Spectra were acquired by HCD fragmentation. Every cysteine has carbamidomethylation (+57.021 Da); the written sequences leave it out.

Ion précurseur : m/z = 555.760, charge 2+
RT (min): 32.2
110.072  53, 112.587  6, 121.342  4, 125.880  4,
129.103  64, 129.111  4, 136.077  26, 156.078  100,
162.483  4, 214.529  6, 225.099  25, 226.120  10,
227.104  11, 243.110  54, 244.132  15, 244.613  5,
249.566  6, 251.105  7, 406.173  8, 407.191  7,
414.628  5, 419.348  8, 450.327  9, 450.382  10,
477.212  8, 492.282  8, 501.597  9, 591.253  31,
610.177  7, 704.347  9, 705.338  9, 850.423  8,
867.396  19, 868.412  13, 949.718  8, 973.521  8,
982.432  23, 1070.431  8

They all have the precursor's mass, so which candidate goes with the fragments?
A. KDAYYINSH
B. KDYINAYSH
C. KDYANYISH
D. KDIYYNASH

(B)

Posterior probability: 90%
Peak assignments: 156.078 [y1 +H], 243.110 [y2 +S], 406.173 [y3 +Y], 477.212 [y4 +A], 591.253 [y5 +N], 704.347 [y6 +I], 867.396 [y7 +Y], 982.432 [y8 +D], 244.132 [b2 +KD], 407.191 [b3 +Y], 868.412 [b7], 225.099 [y2-H2O], 226.120 [b2-H2O], 227.104 [b2-NH3], 850.423 [b7-H2O], 251.105 [int(YS)], 110.072 [imm. H], 136.077 [imm. Y]